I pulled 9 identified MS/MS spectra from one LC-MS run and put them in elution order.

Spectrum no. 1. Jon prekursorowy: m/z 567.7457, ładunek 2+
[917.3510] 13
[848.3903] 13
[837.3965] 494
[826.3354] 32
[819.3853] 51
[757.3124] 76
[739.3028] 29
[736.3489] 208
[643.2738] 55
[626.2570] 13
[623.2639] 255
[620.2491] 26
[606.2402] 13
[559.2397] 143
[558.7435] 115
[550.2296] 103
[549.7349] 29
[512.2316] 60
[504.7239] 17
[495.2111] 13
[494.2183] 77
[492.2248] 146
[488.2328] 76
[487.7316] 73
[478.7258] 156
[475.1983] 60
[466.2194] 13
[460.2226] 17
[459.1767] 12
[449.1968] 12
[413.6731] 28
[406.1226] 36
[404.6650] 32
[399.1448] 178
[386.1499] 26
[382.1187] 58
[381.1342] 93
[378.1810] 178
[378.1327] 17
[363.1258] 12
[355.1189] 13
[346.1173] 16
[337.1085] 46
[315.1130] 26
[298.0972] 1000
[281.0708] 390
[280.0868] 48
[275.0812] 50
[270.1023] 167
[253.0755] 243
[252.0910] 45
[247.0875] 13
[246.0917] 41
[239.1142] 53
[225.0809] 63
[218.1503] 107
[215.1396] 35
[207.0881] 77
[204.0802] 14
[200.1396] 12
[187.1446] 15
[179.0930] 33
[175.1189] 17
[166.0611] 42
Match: C(+57.02)HTIMNC(+57.02)AK - very strong
Elemental formula: C44H75N15O14S3; Source protein: Succinate dehydrogenase iron-sulfur subunit (sdhB, Q5LXE7); Position in protein: 227-235; Species: Ruegeria pomeroyi; Observed mass: 1133.477 Da
Matched peaks: int(TI-28) 187.14 | y(2)-18 200.14 | int(TI) 215.14 | y(2) 218.15 | int(HT) 239.11 | int(MN) 246.09 | int(NC(+57.02)-28) 247.09 | a(2) 270.10 | int(NC(+57.02)) 275.08 | b(2)-18 280.09 | b(2) 298.10 | int(NC(+57.02)A) 346.12 | y(3) 378.18 | b(3)-18 381.13 | b(3) 399.14 | int(MNC(+57.02)) 406.12 | b(7)(2+) 459.18 | int(TIMN) 460.22 | y(4)-17 475.20 | y(8)-18(2+) 478.73 | y(8)(2+) 487.73 | y(8)(2+) isotope 488.23 | y(4) 492.22 | b(4)-18 494.22 | b(4) 512.23 | precursor-18(2+) 558.74 | precursor-18(2+) isotope 559.24 | y(5)-17 606.24 | y(5) 623.26 | b(5) 643.27 | y(6) 736.35 | b(6)-18 739.30 | b(6) 757.31 | y(7)-18 819.39 | y(7) 837.40 | b(7) 917.35

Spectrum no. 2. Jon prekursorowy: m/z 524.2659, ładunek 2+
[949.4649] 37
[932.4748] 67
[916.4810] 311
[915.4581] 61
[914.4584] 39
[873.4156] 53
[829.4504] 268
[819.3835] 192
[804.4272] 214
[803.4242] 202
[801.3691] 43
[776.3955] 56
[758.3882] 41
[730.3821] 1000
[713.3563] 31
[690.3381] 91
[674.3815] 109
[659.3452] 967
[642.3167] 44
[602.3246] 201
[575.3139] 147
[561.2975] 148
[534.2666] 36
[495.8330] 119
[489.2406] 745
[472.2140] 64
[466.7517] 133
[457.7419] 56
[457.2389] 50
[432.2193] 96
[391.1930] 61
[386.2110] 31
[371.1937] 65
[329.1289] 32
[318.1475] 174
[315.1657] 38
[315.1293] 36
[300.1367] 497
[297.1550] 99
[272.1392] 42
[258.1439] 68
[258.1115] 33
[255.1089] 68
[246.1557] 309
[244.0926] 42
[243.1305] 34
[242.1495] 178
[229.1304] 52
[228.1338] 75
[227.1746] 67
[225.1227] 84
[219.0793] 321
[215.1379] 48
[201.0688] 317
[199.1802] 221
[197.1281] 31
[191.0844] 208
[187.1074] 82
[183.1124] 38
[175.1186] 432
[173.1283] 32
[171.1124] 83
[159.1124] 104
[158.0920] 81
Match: MSVAGIGGEAR - very strong
Elemental formula: C42H74N14O15S; Source protein: Periplasmic serine protease, DO/DeqQ family (SPO0514, Q5LW29); Position in protein: 327-337; Species: Ruegeria pomeroyi; Observed mass: 1046.517 Da
Matched peaks: y(1)-17 158.09 | int(SV-28) 159.11 | int(VA) 171.11 | y(1) 175.12 | int(SV) 187.11 | a(2) 191.08 | b(2)-18 201.07 | b(2) 219.08 | int(VAG) 228.13 | y(2)-17 229.13 | int(GGE) 244.09 | y(2) 246.16 | int(SVA) 258.14 | b(3)-18 300.14 | int(GGEA) 315.13 | int(SVAG) 315.17 | b(3) 318.15 | y(4) 432.22 | y(5)-17 472.21 | y(5) 489.24 | y(6) 602.32 | y(7)-17 642.32 | y(7) 659.35 | y(8)-17 713.36 | y(8) 730.38 | y(9) 829.45 | b(10) 873.42 | y(10) 916.48
Probably co-isolated: LQEIGISER/2 at m/z 522.79, with b(2) 242.15 | b(3) 371.19 | y(3) 391.19 | y(5) 561.30 | y(6) 674.38 | y(7) 803.42

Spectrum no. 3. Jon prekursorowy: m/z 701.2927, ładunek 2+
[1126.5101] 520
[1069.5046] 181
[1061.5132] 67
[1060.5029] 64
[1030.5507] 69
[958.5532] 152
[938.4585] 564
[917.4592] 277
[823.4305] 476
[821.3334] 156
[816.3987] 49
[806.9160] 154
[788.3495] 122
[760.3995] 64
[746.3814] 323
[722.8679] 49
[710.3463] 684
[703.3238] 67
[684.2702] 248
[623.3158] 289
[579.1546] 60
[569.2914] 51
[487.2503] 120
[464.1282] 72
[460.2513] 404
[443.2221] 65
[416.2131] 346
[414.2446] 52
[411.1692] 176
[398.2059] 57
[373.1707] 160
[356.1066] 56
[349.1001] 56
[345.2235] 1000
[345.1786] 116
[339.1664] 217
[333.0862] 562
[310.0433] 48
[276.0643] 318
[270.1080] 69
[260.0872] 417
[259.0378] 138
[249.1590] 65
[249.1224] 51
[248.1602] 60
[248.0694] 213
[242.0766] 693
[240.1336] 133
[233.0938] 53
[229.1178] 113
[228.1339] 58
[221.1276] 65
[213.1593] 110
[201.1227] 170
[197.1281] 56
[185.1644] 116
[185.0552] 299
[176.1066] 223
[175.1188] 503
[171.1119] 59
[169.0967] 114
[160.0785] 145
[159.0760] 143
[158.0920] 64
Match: DC(+57.02)GMDISYDGIR - very strong
Elemental formula: C56H88N16O22S2; Source protein: Methylmalonyl-CoA mutase (SPO0368, Q5LXF8); Position in protein: 558-569; Species: Ruegeria pomeroyi; Observed mass: 1400.571 Da
Matched peaks: y(1)-17 158.09 | int(GI) 171.11 | y(1) 175.12 | int(IS) 201.12 | int(DI) 229.12 | a(2) 248.07 | b(2) 276.06 | b(3) 333.09 | y(3) 345.22 | int(C(+57.02)GM) 349.10 | y(4)-17 443.22 | y(4) 460.25 | b(4) 464.13 | b(5) 579.15 | y(5) 623.32 | y(6) 710.35 | y(7) 823.43 | y(8) 938.46 | y(9) 1069.50 | y(10) 1126.51
Probably co-isolated: SGDLITITDAPGDK/2 at m/z 701.86, with b(3) 260.09 | b(4) 373.17 | y(4) 416.21 | y(5) 487.25 | y(7) 703.32 | y(9) 917.46

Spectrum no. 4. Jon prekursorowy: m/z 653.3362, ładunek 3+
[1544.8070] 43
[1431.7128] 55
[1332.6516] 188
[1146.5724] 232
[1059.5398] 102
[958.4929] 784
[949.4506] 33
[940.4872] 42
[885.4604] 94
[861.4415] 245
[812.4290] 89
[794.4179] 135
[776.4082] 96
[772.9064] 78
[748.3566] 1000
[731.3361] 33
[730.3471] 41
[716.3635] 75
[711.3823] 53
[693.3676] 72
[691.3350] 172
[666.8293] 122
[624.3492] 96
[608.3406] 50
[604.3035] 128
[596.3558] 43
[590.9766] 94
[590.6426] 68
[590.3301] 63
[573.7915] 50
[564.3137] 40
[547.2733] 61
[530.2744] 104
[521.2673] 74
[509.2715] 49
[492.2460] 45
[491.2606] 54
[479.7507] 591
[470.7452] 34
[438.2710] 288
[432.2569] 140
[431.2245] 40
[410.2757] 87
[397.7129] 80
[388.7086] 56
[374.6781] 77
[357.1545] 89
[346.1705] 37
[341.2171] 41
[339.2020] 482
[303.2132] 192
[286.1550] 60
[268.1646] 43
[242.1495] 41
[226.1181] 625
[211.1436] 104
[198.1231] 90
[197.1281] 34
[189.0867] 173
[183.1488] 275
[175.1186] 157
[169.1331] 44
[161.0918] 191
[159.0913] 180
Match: STPQLVWSTPIGSGDEKR - very strong
Elemental formula: C85H136N24O29; Source protein: PQQ enzyme repeat family protein (SPO2329, Q5LR03); Position in protein: 69-86; Species: Ruegeria pomeroyi; Observed mass: 1956.987 Da
Matched peaks: imm. W 159.09 | a(2) 161.09 | y(1) 175.12 | int(PI-28) 183.15 | b(2) 189.09 | int(PQ-28) 198.12 | int(PI) 211.14 | int(PQ) 226.12 | int(QL) 242.15 | int(PIG) 268.16 | int(VW) 286.16 | y(2) 303.21 | int(PQL) 339.20 | int(QLV) 341.22 | y(6)(2+) 346.17 | y(7)(2+) 374.68 | y(8)(2+) 431.22 | y(3) 432.26 | int(PQLV) 438.27 | y(9)-18(2+) 470.75 | y(9)(2+) 479.75 | b(5)-18 509.27 | y(10)-18(2+) 521.27 | y(10)(2+) 530.27 | y(11)(2+) 573.79 | y(16)(3+) 590.64 | y(16)(3+) isotope 590.98 | y(5) 604.30 | b(6)-18 608.34 | int(PQLVW) 624.35 | y(12)(2+) 666.83 | y(6) 691.34 | int(PQLVWS) 711.38 | y(13)(2+) 716.36 | y(7)-18 730.35 | y(7)-17 731.34 | y(7) 748.36 | y(14)(2+) 772.91 | b(7)-18 794.42 | b(7) 812.43 | y(8) 861.44 | y(16)(2+) 885.46 | y(9)-18 940.49 | y(9) 958.49 | y(10) 1059.54 | y(11) 1146.57 | y(12) 1332.65 | y(13) 1431.71 | y(14) 1544.81

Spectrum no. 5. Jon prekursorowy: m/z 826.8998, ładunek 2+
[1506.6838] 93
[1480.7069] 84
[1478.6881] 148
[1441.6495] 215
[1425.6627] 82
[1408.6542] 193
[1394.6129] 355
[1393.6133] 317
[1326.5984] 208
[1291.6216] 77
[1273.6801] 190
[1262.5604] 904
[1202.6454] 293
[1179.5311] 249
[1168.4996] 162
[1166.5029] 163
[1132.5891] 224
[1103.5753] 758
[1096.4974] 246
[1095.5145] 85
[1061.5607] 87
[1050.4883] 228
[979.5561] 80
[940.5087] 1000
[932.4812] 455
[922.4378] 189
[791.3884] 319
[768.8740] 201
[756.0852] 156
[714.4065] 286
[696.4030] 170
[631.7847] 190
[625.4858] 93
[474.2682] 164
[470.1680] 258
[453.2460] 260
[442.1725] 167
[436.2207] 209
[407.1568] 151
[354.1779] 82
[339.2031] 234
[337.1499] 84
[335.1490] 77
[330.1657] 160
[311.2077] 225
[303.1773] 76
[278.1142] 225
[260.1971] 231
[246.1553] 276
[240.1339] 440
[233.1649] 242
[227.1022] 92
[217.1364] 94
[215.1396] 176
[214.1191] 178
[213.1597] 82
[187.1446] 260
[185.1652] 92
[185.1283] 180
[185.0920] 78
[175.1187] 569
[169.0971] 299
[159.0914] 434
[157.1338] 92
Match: LAEMRPFMGGGDMIK - strong
Elemental formula: C71H117N19O20S3; Source protein: Cysteine desulfurase (sufS, Q5LRV9); Position in protein: 242-256; Species: Ruegeria pomeroyi; Observed mass: 1651.785 Da
Matched peaks: a(2) 157.13 | b(2) 185.13 | y(2) 260.20 | y(7)-18(2+) 330.17 | b(12)(2+) 631.78 | b(12) 1262.56 | b(13) 1393.61 | b(13) isotope 1394.61 | a(14) 1478.69 | b(14) 1506.68

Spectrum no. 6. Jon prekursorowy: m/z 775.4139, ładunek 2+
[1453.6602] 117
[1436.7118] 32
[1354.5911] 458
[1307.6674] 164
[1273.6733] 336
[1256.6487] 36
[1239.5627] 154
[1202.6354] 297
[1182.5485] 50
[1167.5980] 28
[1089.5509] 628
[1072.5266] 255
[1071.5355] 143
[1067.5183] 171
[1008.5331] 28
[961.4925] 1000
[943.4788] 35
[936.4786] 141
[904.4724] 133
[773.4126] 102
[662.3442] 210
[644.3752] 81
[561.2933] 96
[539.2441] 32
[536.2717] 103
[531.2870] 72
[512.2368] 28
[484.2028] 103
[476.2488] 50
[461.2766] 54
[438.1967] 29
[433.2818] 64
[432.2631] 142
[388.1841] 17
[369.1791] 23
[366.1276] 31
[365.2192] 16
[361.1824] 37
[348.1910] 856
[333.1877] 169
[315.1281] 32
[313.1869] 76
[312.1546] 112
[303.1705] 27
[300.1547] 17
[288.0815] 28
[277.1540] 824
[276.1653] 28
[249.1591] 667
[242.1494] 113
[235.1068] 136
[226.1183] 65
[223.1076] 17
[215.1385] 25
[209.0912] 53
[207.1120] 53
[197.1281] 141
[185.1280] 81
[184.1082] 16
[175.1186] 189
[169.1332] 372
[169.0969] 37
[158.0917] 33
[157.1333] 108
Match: IYALQGELTEVGTR - very strong
Elemental formula: C68H112N18O23; Source protein: Nucleotidyltransferase/CBS/cyclic nucleotide-binding domain protein (SPO1809, Q5LSF9); Position in protein: 510-523; Species: Ruegeria pomeroyi; Observed mass: 1548.813 Da
Matched peaks: int(AL-28) 157.13 | y(1)-17 158.09 | y(1) 175.12 | int(AL) 185.13 | int(LT-18) 197.13 | int(YA-28) 207.11 | int(LT) 215.14 | int(YA) 235.11 | int(LQ) 242.15 | a(2) 249.16 | y(2) 276.17 | b(2) 277.15 | int(GEL) 300.15 | int(ALQ) 313.19 | int(QGE) 315.13 | y(3) 333.19 | b(3) 348.19 | a(4) 433.28 | b(4) 461.28 | int(YALQ) 476.25 | y(10)-18(2+) 536.27 | y(5) 561.29 | y(6) 662.34 | y(8) 904.47 | y(9)-18 943.48 | y(9) 961.49 | y(10)-18 1071.54 | y(10)-17 1072.53 | y(10) 1089.55 | y(11) 1202.64 | b(12)-18 1256.65 | y(12) 1273.67

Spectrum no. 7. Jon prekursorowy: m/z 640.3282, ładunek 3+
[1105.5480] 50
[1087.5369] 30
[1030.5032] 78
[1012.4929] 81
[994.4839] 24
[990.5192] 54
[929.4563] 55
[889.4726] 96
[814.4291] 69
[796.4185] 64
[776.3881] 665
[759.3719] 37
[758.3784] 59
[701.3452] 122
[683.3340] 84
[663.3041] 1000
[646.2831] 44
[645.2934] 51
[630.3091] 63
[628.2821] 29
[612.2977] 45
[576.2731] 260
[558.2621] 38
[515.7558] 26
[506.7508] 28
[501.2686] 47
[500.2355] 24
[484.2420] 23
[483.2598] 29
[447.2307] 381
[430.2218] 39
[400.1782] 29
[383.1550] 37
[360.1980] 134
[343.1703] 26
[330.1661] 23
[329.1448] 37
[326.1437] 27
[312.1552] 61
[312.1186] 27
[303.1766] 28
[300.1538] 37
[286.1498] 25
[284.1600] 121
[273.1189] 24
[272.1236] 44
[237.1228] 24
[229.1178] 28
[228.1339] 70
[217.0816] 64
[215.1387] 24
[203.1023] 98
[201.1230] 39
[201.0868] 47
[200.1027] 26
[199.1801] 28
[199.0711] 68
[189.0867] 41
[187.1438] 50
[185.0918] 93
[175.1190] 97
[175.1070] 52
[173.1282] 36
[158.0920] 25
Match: TTVQAEALDTLLSESGQR - very strong
Elemental formula: C79H135N23O32; Source protein: Adenylate kinase (adk-2, Q5LSF6); Position in protein: 98-115; Species: Ruegeria pomeroyi; Observed mass: 1917.963 Da
Matched peaks: y(1)-17 158.09 | int(TV-28) 173.13 | a(2) 175.11 | y(1) 175.12 | b(2)-18 185.09 | int(TL-28) 187.14 | int(DT-28) 189.09 | int(DT-18) 199.07 | int(QA) 200.10 | int(AE) 201.09 | int(TV) 201.12 | b(2) 203.10 | int(TL) 215.14 | int(DT) 217.08 | int(VQ) 228.13 | int(LD) 229.12 | int(AEA) 272.12 | int(SGQ) 273.12 | b(3)-18 284.16 | y(2)-17 286.15 | int(ALD) 300.15 | y(2) 303.18 | int(LDT-18) 312.16 | int(QAE) 329.14 | int(LDT) 330.17 | y(3)-17 343.17 | y(3) 360.20 | y(4) 447.23 | b(5)-18 483.26 | b(5)-17 484.24 | b(5) 501.27 | y(5)-18 558.26 | y(5) 576.27 | b(6)-18 612.30 | b(6) 630.31 | y(6)-18 645.29 | y(6)-17 646.28 | y(6) 663.30 | b(7)-18 683.33 | b(7) 701.35 | y(7)-18 758.38 | y(7) 776.39 | b(8)-18 796.42 | b(8) 814.43 | y(8) 889.47 | b(9) 929.46 | y(9) 990.52 | b(10)-18 1012.49 | b(10) 1030.50 | y(10)-18 1087.54 | y(10) 1105.55

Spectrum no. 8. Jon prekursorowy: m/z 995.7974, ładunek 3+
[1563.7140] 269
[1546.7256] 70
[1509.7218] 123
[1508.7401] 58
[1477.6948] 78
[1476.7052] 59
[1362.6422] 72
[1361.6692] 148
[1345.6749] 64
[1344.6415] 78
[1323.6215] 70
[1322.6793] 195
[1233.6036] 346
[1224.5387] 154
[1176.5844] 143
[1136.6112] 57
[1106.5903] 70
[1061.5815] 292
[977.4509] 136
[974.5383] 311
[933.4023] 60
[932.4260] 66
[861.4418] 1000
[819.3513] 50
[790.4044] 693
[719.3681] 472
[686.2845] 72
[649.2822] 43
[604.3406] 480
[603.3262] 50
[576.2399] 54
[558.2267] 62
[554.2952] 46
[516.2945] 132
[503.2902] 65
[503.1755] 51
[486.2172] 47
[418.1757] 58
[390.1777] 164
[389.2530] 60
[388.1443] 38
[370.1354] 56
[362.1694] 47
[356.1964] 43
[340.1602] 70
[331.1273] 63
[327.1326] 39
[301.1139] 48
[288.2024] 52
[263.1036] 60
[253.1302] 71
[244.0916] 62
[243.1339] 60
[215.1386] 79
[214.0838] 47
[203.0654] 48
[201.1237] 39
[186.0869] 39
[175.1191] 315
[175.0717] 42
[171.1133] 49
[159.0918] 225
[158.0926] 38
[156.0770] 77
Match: SSGWSAGADLEYVVSDQGDSLAADTNTLR - very strong
Elemental formula: C125H193N35O50; Source protein: Twin-arginine translocation pathway signal sequence domain protein, putative (SPO2077, Q5LRP8); Position in protein: 133-161; Species: Ruegeria pomeroyi; Observed mass: 2984.370 Da
Matched peaks: y(1)-17 158.09 | imm. W 159.09 | b(2) 175.07 | y(1) 175.12 | int(QG) 186.09 | int(SL) 201.12 | int(SD) 203.07 | b(3)-18 214.08 | int(TL) 215.14 | int(LE) 243.13 | int(DQ) 244.09 | y(2) 288.20 | int(DQG) 301.11 | int(SDQ) 331.13 | int(SDQG) 388.14 | y(3) 389.25 | a(4) 390.18 | b(4) 418.18 | y(4) 503.29 | b(6)-18 558.23 | b(6) 576.24 | y(5) 604.34 | b(8)-18 686.28 | y(6) 719.37 | y(7) 790.40 | y(8) 861.44 | b(10) 932.43 | y(9) 974.54 | y(11) 1176.58 | y(12) 1233.60 | y(13)-17 1344.64 | y(13) 1361.67 | y(14) 1476.71 | y(15) 1563.71

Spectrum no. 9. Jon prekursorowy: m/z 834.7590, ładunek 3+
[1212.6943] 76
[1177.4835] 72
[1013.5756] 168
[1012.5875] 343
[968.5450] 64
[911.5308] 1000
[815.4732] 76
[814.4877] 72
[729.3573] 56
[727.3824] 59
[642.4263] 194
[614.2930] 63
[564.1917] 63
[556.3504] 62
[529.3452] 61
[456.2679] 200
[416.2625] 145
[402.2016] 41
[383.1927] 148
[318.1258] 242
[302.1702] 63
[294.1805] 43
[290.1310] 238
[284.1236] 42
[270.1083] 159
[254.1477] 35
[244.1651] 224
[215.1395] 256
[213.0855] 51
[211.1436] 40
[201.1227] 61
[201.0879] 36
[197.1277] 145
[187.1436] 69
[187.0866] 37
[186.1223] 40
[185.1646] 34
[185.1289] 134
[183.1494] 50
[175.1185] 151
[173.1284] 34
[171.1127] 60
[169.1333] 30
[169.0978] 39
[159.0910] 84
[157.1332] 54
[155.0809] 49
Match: MWMDPDKMAALSITPGDLIAAVR - very strong
Elemental formula: C110H180N28O32S3; Source protein: Efflux pump membrane transporter (SPO1397, Q5LTL7); Position in protein: 188-210; Species: Ruegeria pomeroyi; Observed mass: 2501.255 Da
Matched peaks: int(PG) 155.08 | int(AL-28) 157.13 | imm. W 159.09 | int(AV) 171.11 | int(LS-28) 173.13 | y(1) 175.12 | int(AL) 185.13 | int(IT-28) 187.14 | int(IT-18) 197.13 | int(LS) 201.12 | int(DP) 213.09 | int(IT) 215.14 | int(PGD) 270.11 | a(2) 290.13 | int(SIT) 302.17 | b(2) 318.13 | int(PGDL) 383.19 | y(4) 416.26 | y(9)(2+) 456.27 | y(5) 529.35 | b(4) 564.19 | int(PDKMAA) 614.29 | y(6) 642.43 | y(8) 814.49 | y(9) 911.53 | y(10) 1012.59 | b(10) 1177.48 | y(12) 1212.69

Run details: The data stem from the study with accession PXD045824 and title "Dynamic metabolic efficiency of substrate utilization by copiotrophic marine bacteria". Organisms in this study: Alteromonas macleodii and Ruegeria pomeroyi DSS-3. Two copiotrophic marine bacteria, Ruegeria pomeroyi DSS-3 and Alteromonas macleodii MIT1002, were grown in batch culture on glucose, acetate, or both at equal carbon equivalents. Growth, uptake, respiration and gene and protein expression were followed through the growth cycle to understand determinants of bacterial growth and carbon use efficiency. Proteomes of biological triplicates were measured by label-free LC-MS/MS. Proteolysis was carried out with trypsin. Note that the instrument was Orbitrap Fusion.